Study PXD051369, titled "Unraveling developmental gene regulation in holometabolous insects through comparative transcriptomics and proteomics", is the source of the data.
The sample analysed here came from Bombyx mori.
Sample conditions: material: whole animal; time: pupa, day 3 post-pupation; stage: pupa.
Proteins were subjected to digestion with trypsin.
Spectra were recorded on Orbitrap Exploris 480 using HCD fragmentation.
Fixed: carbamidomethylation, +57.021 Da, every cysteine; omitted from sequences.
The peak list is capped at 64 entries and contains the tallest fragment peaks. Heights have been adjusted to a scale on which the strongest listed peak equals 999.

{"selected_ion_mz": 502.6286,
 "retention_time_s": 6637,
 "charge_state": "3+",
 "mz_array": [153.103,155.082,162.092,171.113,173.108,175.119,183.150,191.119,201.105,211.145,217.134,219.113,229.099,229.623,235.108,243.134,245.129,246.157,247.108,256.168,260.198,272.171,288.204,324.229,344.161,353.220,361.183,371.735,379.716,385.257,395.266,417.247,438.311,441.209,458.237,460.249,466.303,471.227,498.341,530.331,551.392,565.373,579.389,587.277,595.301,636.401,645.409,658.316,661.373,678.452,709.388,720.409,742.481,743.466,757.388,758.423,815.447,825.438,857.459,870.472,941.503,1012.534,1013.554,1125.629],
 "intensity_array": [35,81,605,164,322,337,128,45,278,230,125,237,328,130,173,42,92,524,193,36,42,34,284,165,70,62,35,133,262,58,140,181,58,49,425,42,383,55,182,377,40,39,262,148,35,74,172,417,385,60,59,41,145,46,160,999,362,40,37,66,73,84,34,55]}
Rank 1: AVPLLAAIVAEPDAR (confident, 99%)
Mods: none
Molecular formula: C68H116N18O20
Monoisotopic mass: 1504.8613 Da
Precursor error: +1.8 ppm
Intensity explained: 35%
Cleavages seen: 12 of 14
From protein: TOG domain-containing protein (A0A8R2M1S6)
Protein positions: 947-961
Protein's organism: Bombyx mori
Precursor neutral mass: 1504.864 Da
Order not shown by the fragments: A1-V2, P3-L4
Annotated peaks:
175.119  y1
246.157  y2
361.183  y3
458.237  y4
229.623  y4++
587.277  y5
658.316  y6
757.388  y7
870.472  y8
941.503  y9
1012.534  y10
1125.629  y11
171.113  b2
565.373  b6
636.401  b7
344.161  y3-NH3
441.209  y4-NH3
153.103  b2-H2O
256.168  internal LAA
324.229  internal PLL
395.266  internal PLLA
466.303  internal PLLAA
579.389  internal PLLAAI